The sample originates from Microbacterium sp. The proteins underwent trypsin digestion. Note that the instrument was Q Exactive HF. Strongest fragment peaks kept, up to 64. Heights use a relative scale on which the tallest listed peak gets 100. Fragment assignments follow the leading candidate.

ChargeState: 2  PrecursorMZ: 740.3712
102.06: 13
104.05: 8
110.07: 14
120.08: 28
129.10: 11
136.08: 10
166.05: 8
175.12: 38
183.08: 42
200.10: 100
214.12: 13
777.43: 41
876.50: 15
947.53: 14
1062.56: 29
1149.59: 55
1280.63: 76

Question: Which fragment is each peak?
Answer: 175.12 is y1 +R, 777.43 is y6, 876.50 is y7 +V, 947.53 is y8 +A, 1062.56 is y9 +D, 1149.59 is y10 +S, 1280.63 is y11 +M, 200.10 is b2 +AQ, 183.08 is b2-NH3, 102.06 is imm(E), 104.05 is imm(M), 120.08 is imm(F)

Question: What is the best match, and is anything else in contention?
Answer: AQMSDAVNEFLVR - 90%

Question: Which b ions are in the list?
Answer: b2.

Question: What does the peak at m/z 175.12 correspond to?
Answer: The signal at m/z 175.12 is annotated y1: the last residue (R), charge 1+.

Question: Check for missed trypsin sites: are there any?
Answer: Zero.

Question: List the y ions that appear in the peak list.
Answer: y1, y6, y7, y8, y9, y10 and y11.